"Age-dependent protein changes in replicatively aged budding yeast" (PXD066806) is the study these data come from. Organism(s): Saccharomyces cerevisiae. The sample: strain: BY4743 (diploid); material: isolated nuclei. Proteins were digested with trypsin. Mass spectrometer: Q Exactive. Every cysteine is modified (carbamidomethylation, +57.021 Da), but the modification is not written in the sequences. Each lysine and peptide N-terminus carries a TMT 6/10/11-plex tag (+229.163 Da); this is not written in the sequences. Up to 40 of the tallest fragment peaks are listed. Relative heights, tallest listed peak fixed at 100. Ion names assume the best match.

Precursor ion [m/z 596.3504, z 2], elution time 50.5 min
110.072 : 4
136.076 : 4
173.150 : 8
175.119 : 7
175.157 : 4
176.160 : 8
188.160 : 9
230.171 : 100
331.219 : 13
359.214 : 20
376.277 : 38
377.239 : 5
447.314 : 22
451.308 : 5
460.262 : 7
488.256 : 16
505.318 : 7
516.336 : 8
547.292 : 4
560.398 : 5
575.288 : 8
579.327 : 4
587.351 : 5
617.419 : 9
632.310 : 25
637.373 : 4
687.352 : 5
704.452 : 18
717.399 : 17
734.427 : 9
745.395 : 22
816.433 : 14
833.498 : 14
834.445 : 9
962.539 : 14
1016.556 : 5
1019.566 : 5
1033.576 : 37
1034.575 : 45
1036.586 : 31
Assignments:
whole tag	230.171
y1	376.277
b4	632.310
b5	745.395
y2	447.314
b1	359.214
y5	704.452
a5	717.399
b2	488.256
y6	833.498
b6	816.433
a1	331.219
y4	617.419
b3	575.288
a2	460.262
precursor-H2O++	587.351
y3	560.398
a3	547.292
First choice: EESGIAK
Probability: 99%
Modifications: only the fixed ones | Molecular formula: C46[13C]8H92N10[15N]2O17 | Calculated monoisotopic mass: 1190.6912 Da | Precursor mass error: -4.2 ppm | Share of listed intensity explained: 60% | Cleavages seen: 6 of 6 | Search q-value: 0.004 | Protein match: Alanine--tRNA ligase, mitochondrial (ALA1, P40825) | Species: Saccharomyces cerevisiae | Precursor neutral mass: 1190.686 Da | Cleavage: one end was not made by the enzyme